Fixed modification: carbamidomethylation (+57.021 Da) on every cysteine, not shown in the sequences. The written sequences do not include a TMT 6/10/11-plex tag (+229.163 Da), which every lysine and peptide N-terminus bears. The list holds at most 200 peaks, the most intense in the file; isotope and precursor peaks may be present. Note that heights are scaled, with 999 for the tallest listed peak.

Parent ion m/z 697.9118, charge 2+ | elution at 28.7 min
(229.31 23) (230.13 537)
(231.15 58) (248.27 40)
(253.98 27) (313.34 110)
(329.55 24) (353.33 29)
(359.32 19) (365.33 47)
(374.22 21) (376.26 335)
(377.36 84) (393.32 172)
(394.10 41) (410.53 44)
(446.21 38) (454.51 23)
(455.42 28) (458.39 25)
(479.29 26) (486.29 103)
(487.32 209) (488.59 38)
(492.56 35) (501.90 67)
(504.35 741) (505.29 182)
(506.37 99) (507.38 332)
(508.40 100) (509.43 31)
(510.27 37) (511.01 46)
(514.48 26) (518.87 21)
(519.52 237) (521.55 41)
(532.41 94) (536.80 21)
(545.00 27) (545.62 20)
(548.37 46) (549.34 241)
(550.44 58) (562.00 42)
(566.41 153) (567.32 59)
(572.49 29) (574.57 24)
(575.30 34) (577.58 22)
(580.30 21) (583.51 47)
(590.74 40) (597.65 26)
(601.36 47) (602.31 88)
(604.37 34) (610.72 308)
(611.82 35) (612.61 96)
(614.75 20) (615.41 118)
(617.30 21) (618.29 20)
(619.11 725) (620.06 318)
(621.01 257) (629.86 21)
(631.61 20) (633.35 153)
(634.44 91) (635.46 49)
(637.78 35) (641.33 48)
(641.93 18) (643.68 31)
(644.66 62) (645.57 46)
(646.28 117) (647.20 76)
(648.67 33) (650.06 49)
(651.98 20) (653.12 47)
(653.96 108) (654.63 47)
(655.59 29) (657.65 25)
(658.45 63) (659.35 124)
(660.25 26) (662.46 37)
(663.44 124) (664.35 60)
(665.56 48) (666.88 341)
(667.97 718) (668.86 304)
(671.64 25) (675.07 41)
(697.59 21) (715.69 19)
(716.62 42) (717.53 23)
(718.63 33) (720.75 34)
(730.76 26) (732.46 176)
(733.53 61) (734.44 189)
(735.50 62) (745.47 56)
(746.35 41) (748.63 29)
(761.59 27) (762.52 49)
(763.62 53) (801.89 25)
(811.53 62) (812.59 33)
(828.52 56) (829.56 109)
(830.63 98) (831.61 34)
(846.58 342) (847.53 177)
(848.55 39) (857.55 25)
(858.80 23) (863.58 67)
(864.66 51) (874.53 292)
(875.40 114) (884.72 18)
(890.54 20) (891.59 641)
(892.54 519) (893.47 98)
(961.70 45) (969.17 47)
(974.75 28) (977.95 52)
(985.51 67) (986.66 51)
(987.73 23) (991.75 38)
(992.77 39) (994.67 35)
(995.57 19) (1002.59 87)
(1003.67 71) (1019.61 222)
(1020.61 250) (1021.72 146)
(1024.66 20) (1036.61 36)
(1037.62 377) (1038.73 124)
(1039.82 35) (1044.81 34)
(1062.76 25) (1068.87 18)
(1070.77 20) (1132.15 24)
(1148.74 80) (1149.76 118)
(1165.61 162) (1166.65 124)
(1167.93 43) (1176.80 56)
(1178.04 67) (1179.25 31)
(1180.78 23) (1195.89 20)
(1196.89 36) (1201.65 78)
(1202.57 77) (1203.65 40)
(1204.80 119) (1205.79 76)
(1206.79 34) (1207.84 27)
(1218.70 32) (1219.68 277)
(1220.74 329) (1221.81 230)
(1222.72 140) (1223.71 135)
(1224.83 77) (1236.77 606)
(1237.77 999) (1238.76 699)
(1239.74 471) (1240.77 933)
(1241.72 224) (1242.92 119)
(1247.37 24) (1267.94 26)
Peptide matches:
- YRNVEQK (confidence 99%)
Modified residues: only the fixed ones; Monoisotopic mass: 1393.8083 Da; Cleavages seen: 6 of 6; Residues the ladder does not order: none
Peak labels: 504.35 is y2 | 891.59 is b5 | 846.58 is y5 | 376.26 is y1 | 874.53 is b5-NH3 | 549.34 is b2 | 1019.61 is b6 | 487.32 is y2-NH3 | 734.44 is a4 | 505.29 is y2 M+1 | 847.53 is y5 M+1 | 732.46 is y4 | 393.32 is b1 | 633.35 is y3 | 663.44 is b3 | 615.41 is y3-H2O | 646.28 is b3-NH3 | 875.40 is b5-NH3 M+1 | 486.29 is y2-H2O | 532.41 is b2-NH3 | 1002.59 is y6 | 377.36 is y1 M+1 | 1003.67 is y6 M+1 | 733.53 is y4 M+1 | 664.35 is b3 M+1 | 550.44 is b2 M+1 | 745.47 is b4-NH3 | 828.52 is y5-H2O | 762.52 is b4 | 365.33 is a1

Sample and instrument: The sample was taken from Pelagomonas calceolata. Cell pellets lysed, proteins reduced, alkylated, trypsin digested, C18 desalted, TMT10plex labelled with pooled reference channels, five sets fractionated by high-pH C18 and analysed on an LTQ Orbitrap Velos. Conditions of this sample: strain: CCMP1756; material: cells; medium: Aquil synthetic seawater; mixed conditions: iron replete, deplete and resupply at high and low light, day and night, plus pooled reference; fraction: 9. Proteolysis was carried out with trypsin. For these measurements the instrument was LTQ Orbitrap Velos and fragmentation was done by CID. Fragment tolerance: 0.5 m/z.